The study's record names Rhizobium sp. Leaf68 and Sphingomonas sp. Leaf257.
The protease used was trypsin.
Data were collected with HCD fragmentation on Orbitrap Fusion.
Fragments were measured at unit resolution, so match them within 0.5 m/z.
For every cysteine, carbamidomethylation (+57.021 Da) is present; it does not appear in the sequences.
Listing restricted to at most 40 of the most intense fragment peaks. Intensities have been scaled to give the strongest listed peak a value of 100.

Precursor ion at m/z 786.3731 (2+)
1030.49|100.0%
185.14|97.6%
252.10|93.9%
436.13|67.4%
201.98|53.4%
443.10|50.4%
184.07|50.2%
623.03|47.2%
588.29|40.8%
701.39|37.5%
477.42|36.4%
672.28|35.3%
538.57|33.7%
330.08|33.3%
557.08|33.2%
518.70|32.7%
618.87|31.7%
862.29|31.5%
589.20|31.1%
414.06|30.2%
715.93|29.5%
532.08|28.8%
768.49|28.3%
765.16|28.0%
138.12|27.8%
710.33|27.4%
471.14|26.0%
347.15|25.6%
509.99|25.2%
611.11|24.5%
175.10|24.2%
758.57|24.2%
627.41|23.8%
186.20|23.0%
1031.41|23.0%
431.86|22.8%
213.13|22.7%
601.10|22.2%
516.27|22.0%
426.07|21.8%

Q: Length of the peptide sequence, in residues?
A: The peptide is 15 residues long.

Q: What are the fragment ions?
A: y(1) (175.10); a(2) (185.14); b(2) (213.13); y(3) (347.15); y(8)^2 (431.86); b(4) (471.14); a(6) (611.11); b(7) (710.33); y(7) (765.16); y(8) (862.29); y(10) (1030.49); y(10) M+1 (1031.41)

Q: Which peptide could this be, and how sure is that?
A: VIEEAPAPGMDDATR
Probability correct: 99%

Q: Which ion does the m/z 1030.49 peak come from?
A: m/z 1030.49, ion y(10), the last 10 residues (PAPGMDDATR), charge 1+.